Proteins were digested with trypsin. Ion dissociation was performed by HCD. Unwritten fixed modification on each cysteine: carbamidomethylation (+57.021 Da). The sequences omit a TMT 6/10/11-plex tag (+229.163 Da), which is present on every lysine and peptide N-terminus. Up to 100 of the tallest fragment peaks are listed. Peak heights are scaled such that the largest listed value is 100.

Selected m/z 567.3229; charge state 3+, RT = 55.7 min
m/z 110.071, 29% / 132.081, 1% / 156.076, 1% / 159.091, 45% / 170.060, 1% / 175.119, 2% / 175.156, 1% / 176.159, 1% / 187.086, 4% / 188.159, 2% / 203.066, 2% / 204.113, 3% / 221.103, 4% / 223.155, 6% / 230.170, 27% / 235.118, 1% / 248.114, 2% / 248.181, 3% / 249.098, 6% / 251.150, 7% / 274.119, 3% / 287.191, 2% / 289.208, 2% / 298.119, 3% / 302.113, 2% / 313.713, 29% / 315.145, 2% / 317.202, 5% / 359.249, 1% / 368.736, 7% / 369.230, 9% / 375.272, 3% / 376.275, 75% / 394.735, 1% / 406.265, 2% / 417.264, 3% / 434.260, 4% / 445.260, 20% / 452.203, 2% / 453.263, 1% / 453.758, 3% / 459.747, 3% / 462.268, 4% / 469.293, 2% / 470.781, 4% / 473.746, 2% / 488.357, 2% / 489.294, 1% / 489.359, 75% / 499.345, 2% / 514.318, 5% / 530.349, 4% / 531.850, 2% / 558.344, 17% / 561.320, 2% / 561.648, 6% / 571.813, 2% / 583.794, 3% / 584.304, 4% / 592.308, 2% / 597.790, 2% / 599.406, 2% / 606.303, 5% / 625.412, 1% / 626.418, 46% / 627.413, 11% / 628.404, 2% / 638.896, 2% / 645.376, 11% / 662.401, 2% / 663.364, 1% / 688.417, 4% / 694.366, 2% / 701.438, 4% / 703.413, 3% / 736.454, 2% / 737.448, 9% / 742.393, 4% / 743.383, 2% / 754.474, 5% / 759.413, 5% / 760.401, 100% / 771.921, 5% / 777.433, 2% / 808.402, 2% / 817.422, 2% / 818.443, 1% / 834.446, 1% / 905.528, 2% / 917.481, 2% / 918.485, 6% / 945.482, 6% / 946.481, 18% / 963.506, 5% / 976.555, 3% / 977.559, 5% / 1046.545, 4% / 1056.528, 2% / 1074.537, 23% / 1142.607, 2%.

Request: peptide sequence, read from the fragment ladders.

The precursor appears at m/z 567.3229 with charge 3+; its neutral mass is 1698.947 Da.

Here is the y series, read from the C-terminus and starting from water plus a proton (19.018):
y1 376.275: +357.257 = K(+229.16)
y2 489.359: +113.084 = L/I
y3 626.418: +137.059 = H
y4 754.474: +128.056 = Q
y 1142.607: +388.133 = a gap, not read here
Remainder from the last y ion to MH+: 557.35 = a gap, not read here

Starting from a proton (1.007), the b series reads from the N-terminus:
b1 317.202: +316.195 = S with the terminal +229.16
b2 445.260: +128.058 = Q
b3 558.344: +113.084 = L/I
b4 645.376: +87.032 = S
b5 760.401: +115.025 = D
b6 946.481: +186.080 = W
b7 1074.537: +128.056 = Q
From the last b ion to the whole peptide (MH+, less water): 607.41 = a gap, not read here

Calculated mass 1698.946 Da; matched peptide SQLSDWQHLK. Note that the steps do not separate L from I.

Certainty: 99%
Annotation:
m/z 110.071: Imm-H
m/z 159.091: Imm-W
m/z 203.066: int(SD)
m/z 223.155: int(HL-CO)
m/z 230.170: intact tag
m/z 251.150: int(HL)
m/z 274.119: int(DW-CO)
m/z 289.208: a1
m/z 302.113: int(DW)
m/z 313.713: y3 2+
m/z 315.145: int(WQ)
m/z 317.202: b1
m/z 359.249: y1-NH3
m/z 369.230: y4-NH3 2+
m/z 376.275: y1
m/z 417.264: a2
m/z 445.260: b2
m/z 452.203: int(WQH)
m/z 462.268: y5-NH3 2+
m/z 470.781: y5 2+
m/z 489.359: y2
m/z 530.349: a3
m/z 558.344: b3
m/z 561.320: precursor-H2O 3+
m/z 561.648: precursor-NH3 3+
m/z 571.813: y7 2+
m/z 597.790: b8-NH3 2+
m/z 606.303: b8 2+
m/z 626.418: y3
m/z 645.376: b4
m/z 737.448: y4-NH3
m/z 742.393: b5-H2O
m/z 743.383: b5-NH3
m/z 754.474: y4
m/z 760.401: b5
m/z 918.485: a6
m/z 946.481: b6
m/z 1046.545: a7
m/z 1056.528: b7-H2O
m/z 1074.537: b7
m/z 1142.607: y7